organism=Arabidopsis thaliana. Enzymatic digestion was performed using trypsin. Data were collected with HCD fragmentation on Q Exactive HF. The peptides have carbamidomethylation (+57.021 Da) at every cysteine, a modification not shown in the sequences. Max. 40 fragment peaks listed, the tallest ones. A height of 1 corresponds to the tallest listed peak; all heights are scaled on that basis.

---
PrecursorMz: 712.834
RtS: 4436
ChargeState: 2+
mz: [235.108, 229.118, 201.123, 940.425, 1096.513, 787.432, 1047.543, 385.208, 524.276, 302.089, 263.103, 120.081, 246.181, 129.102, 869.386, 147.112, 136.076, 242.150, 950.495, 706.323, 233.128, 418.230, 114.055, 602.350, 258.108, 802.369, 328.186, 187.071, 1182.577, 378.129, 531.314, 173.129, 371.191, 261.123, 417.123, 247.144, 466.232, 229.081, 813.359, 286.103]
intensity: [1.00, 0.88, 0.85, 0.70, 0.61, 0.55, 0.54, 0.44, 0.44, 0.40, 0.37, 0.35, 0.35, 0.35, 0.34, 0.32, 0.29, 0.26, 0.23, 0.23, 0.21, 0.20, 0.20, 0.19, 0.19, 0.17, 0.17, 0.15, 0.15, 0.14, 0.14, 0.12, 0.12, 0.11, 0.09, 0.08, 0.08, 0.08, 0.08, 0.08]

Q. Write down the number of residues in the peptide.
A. The peptide has 13 residues.

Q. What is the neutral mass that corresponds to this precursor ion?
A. 1423.653 Da, from (m/z − 1.00728) × 2.

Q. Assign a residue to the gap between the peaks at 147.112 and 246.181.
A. Observed 99.069, residue mass 99.068, matched to valine (V).

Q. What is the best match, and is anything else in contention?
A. DFDPYGQAIGDVK
ID confidence: high, 90%
Other possibilities: none found

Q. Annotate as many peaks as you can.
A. 120.081 imm. F, 129.102 y1-H2O, 136.076 imm. Y, 147.112 y1, 233.128 int. PY-CO, 235.108 a2, 242.150 int. AIG, 246.181 y2, 261.123 int. PY, 263.103 b2, 378.129 b3, 418.230 y4, 524.276 y10 2+, 531.314 y5, 602.350 y6, 787.432 y8, 950.495 y9, 1047.543 y10
Probable co-eluting peptide: DLVGVAYTEEEAK [z=2] - 229.118 b2, 328.186 b3, 385.208 b4, 706.323 y6, 869.386 y7, 940.425 y8, 1096.513 y10